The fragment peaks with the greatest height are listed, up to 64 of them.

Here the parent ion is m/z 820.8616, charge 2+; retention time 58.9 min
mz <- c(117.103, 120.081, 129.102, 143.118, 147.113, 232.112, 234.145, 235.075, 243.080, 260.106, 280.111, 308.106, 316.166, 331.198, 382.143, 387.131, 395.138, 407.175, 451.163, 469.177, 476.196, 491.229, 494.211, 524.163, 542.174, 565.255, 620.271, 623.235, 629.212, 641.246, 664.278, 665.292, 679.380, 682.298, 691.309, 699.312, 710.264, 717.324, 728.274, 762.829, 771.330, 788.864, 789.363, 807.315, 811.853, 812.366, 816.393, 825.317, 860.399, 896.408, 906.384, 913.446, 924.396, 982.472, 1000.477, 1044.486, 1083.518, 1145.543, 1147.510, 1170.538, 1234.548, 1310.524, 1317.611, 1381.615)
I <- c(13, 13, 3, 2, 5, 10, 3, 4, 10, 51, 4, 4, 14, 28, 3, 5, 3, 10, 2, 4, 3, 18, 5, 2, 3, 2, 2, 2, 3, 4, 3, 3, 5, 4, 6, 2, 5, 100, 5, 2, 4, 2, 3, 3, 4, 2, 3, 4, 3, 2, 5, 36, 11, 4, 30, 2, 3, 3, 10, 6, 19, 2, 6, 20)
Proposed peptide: VC[Carbamidomethyl]FSM[Oxidation]SPVPEC[Carbamidomethyl]PSK
Assignment confidence: 99%
Next best: none
Monoisotopic mass: 1639.7044 Da
Intensity explained: 85%
Bonds covered: 13 of 13
Stretches of unproven order: none
Assignments: {"y(6)+": 717.324, "b(2)+": 260.106, "y(8)+": 913.446, "y(9)+": 1000.477, "y(3)+": 331.198, "y(12)+": 1381.615, "y(11)+": 1234.548, "y(4)+": 491.229, "imm(F)": 120.081, "b(8)+": 924.396, "a(2)+": 232.112, "b(3)+": 407.175, "y(10)+": 1147.510, "y(12)++": 691.309, "y(12)-CH4SO+": 1317.611, "b(6)+": 728.274, "b(8)-H2O+": 906.384, "b(6)-H2O+": 710.264, "int. PEC[Carbamidomethyl]": 387.131, "y(1)+": 147.113, "b(4)+": 494.211, "int. FSM[Oxidation]S": 469.177, "prec-H2O++": 811.853, "int. C[Carbamidomethyl]F-CO": 280.111, "b(5)+": 641.246, "int. SM[Oxidation]": 235.075, "int. C[Carbamidomethyl]F": 308.106, "y(9)-H2O+": 982.472, "y(13)++": 771.330, "y(7)+": 816.393, "b(8)-CH4SO+": 860.399, "y(10)-CH4SO+": 1083.518, "b(4)-H2O+": 476.196, "int. C[Carbamidomethyl]FSM[Oxidation]": 542.174, "y(2)+": 234.145, "int. FSM[Oxidation]": 382.143, "int. C[Carbamidomethyl]FS": 395.138, "prec-CH4SO++ M+1": 789.363, "b(6)-CH4SO+": 664.278, "y(1)-H2O+": 129.102, "b(7)-H2O+": 807.315, "y(5)+": 620.271, "y(6)-H2O+": 699.312, "prec-CH4SO++": 788.864, "b(11)+": 1310.524, "b(5)-H2O+": 623.235, "y(10)-H2O++": 565.255}

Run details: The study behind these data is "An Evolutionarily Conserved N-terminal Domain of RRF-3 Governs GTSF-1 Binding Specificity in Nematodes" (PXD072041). Species listed for the study: Caenorhabditis briggsae and Pristionchus pacificus. Sample conditions: material: whole animals (gravid adults); genotype: wild type; treatment: IgG control (rabbit IgG); time: adult; extract: immunoprecipitation. Protease: trypsin. The fragmentation method was HCD, and the measurements were made on Q Exactive Plus.